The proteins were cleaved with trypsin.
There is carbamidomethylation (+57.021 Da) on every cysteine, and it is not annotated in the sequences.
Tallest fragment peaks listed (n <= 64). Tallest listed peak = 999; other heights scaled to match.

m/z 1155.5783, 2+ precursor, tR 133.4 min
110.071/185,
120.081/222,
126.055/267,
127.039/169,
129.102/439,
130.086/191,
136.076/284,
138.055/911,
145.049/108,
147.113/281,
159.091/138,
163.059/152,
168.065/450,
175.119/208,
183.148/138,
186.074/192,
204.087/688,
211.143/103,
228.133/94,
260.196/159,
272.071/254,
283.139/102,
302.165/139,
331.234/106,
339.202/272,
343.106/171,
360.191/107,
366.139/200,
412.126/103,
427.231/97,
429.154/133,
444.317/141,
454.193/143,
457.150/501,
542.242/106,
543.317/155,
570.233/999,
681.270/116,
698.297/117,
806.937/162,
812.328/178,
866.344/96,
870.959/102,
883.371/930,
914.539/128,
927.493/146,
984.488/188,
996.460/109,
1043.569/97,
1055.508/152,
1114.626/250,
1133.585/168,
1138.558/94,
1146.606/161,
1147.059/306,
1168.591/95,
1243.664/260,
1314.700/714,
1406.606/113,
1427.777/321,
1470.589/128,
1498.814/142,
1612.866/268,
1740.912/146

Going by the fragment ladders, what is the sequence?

The precursor, m/z 1155.5783 with charge state 2+, has neutral mass 2309.142 Da.

Here is the y series, read from the C-terminus and starting from water plus a proton (19.018):
y1 147.113: +128.095 = K
y2 260.196: +113.083 = L/I
y3 331.234: +71.038 = A
y4 444.317: +113.083 = L/I
y(n) 914.539: +470.222 = an open gap
y(n) 1043.569: +129.030 = E
y(n) 1114.626: +71.057 = A
y(n) 1243.664: +129.038 = E
y(n) 1314.700: +71.036 = A
y(n) 1427.777: +113.077 = L/I
y(n) 1498.814: +71.037 = A
y(n) 1612.866: +114.052 = N
y(n) 1740.912: +128.046 = Q
Intact peptide (MH+) less the final y ion: 569.24 = an open gap

From a start of one proton (1.007), the b ions read from the N-terminal end:
b(n) 272.071: +271.064 = an open gap
b(n) 343.106: +71.035 = A
b(n) 457.150: +114.044 = N
b(n) 570.233: +113.083 = L/I
b(n) 698.297: +128.064 = Q
b(n) 812.328: +114.031 = N
b(n) 883.371: +71.043 = A
b(n) 996.460: +113.089 = L/I

Partial sequence: <gap 271.064>ANLQNALAEAE<gap 470.222>LALK. L stands for leucine or isoleucine, which have the same mass.

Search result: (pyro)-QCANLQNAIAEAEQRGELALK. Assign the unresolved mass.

The gap of 271.064 is (pyro)-QC(cam), calculated 271.063.
The gap of 470.222 is QRGE, calculated 470.224.
Calculated mass 2309.143 Da; observed 2309.142 Da.

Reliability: near certain
Fragment ions: y1-H2O 129.102, y1-NH3 130.086, y1 147.113, NL internal 228.133, y2 260.196, b2 272.071, y3 331.234, b3 343.106, ANLQ internal 427.231, a4 429.154, y4 444.317, b4 457.150, a5 542.242, b5 570.233, b6-NH3 681.270, b6 698.297, y15²⁺ 806.937, b7 812.328, b8-NH3 866.344, y16²⁺ 870.959, b8 883.371, y8 914.539, b9 996.460, y9 1043.569, y10 1114.626, precursor-NH3²⁺ 1147.059, y11 1243.664, y12 1314.700, y13 1427.777, y14 1498.814, y15 1612.866, y16 1740.912